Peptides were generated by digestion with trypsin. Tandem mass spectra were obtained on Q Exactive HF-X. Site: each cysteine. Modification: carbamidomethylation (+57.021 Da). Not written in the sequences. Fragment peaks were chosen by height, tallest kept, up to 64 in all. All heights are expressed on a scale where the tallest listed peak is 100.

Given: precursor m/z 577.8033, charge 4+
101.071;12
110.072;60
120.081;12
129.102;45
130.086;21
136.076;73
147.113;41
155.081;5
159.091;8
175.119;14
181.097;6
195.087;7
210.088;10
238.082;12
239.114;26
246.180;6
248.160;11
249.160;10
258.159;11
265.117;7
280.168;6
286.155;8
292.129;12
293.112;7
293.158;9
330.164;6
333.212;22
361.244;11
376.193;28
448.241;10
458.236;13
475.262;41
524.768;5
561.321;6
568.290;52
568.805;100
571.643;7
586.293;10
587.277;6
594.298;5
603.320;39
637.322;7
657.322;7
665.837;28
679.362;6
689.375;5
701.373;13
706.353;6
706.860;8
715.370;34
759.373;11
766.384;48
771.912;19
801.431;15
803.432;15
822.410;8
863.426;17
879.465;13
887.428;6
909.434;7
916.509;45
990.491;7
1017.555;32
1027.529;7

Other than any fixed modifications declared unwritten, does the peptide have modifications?
The answer is no.

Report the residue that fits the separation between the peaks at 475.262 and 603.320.
The peaks are 128.058 apart, matching glutamine (Q) with residue mass 128.059.

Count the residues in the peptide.
It has 20 residues.

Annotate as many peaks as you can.
136.076 imm(Y) | 110.072 imm(H) | 766.384 y6 | 475.262 y4 | 603.320 y5 | 715.370 b13(2+) | 1017.555 y9-18 | 376.193 y3 | 665.837 b12(2+) | 771.912 b14(2+) | 175.119 y1 | 879.465 y7 | 458.236 y4-17 | 292.129 int YQ | 101.071 imm(Q) | 258.159 a2 | 586.293 y5-17 | 293.158 y5-18(2+) | 159.091 imm(W) | 706.860 b13-17(2+) | 286.155 b2 | 657.322 b12-17(2+) | 637.322 b11(2+) | 679.362 b5 | 155.081 int PG | 524.768 b9(2+)

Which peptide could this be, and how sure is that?
WVQHKPGQSPQGVIYQVSNR
Conf.: very high, 99%
Alternative assignments: none close

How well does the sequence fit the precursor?
Error in ppm: -1.4 (calculated m/z 577.8041).